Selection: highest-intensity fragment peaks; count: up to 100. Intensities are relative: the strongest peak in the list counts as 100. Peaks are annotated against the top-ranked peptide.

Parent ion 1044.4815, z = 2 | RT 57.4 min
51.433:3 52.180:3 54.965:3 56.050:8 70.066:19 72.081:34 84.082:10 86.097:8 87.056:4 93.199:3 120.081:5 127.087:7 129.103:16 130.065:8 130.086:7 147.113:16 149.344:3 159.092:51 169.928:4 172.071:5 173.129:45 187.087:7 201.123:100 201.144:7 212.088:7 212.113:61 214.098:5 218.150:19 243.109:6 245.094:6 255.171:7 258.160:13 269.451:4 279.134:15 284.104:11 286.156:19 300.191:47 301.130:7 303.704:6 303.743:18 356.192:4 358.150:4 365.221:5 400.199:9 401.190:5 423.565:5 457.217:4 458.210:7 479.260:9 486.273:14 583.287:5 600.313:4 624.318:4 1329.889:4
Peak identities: 147.113 y1, 218.150 y2, 365.221 y3, 479.260 y4, 201.123 b2, 300.191 b3, 486.273 b4, 600.313 b5, 129.103 y1-H2O, 130.086 y1-NH3, 583.287 b5-NH3, 173.129 a2, 172.071 int NG, 245.094 int PM(ox), 258.160 int VW-CO, 286.156 int VW, 301.130 int WN, 358.150 int WNG, 400.199 int VWN, 457.217 int VWNG, 70.066 immonium P, 72.081 immonium V, 84.082 immonium K-NH3, 87.056 immonium N, 120.081 immonium F, 159.092 immonium W
Peptide candidates:
1. TVVWNGPM(ox)GVFEM(ox)ENFAK | 90%
Formula: C94H138N22O28S2; Calculated mass: 2086.9492 Da; Mass error: -0.4 ppm; Protein's organism: Fructobacillus tropaeoli; Precursor neutral mass: 2086.948 Da

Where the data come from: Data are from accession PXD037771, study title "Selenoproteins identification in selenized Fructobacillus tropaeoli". Sample organism: Fructobacillus tropaeoli. Conditions of this sample: strain: CRL 2034; material: cell-free extract; medium: MRSf; time: 24 h growth; extract: size-exclusion chromatography selenium peak fraction, trypsin digest. The digesting enzyme was trypsin. Peptides were fragmented with HCD and the spectra were recorded on Q Exactive HF.